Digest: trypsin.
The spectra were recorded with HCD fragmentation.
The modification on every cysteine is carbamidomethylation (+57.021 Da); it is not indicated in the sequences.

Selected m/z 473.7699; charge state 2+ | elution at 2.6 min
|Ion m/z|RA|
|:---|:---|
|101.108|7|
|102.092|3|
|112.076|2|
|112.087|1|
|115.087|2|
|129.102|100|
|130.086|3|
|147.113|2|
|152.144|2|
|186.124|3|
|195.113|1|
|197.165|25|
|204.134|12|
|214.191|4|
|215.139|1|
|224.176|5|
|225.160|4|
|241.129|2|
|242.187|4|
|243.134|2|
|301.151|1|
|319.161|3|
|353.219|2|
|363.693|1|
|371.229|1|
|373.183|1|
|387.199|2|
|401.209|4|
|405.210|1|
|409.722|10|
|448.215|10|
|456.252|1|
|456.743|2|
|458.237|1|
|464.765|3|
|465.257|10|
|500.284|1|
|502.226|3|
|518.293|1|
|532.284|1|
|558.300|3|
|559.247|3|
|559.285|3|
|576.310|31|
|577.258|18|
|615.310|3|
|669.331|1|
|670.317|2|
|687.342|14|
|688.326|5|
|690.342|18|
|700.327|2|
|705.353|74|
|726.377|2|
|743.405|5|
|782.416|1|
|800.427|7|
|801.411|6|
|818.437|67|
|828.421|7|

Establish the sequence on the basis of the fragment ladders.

Precursor at m/z 473.7699 and 2+, hence neutral mass 945.525 Da.

y-ion ladder, read starting at the C-terminus, from H2O plus a proton (19.018):
y1 147.113: +128.095 = K
y2 204.134: +57.021 = G
y3 319.161: +115.027 = D
y5 576.310: +257.149 = a gap that fits E + K, or R + T (order open)
y6 705.353: +129.043 = E
y7 818.437: +113.084 = L/I
Whole peptide (MH+) minus the last y ion: 128.10 = K

Reading the b ions from the N-terminus, with a proton (1.007) as the start:
b2 242.187: +241.180 = a gap that fits K + L/I (order open)
b3 371.229: +129.042 = E
b? 743.405: +372.176 = maybe W + W
b? 800.427: +57.022 = G
How far from the last b ion to MH+ minus water? 128.09 = K

These steps get as far as KLE(257.149 Da)DGK, leaving the gaps open. Leu and Ile weigh the same, so both are written L.

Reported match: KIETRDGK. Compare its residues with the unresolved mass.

- TR: calculated 257.149, observed 257.149
Peptide mass: 945.524 Da (calculated).

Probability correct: 0.99
Labelled peaks:
101.108 a1
112.087 imm R-NH3
129.102 y1-H2O
130.086 y1-NH3
147.113 y1
186.124 y2-H2O
204.134 y2
214.191 a2
215.139 internal IE-CO
224.176 b2-H2O
225.160 b2-NH3
242.187 b2
243.134 internal IE
301.151 y3-H2O
319.161 y3
353.219 b3-H2O
363.693 b6-NH3++
371.229 b3
373.183 internal TRD
387.199 internal ETR
401.209 y7-NH3++
409.722 y7++
458.237 y4-NH3
464.765 parent-H2O++
465.257 parent-NH3++
500.284 internal IETR
502.226 internal ETRD
558.300 y5-H2O
559.285 y5-NH3
576.310 y5
687.342 y6-H2O
688.326 y6-NH3
705.353 y6
726.377 b6-NH3
743.405 b6
782.416 b7-H2O
800.427 b7
801.411 y7-NH3
818.437 y7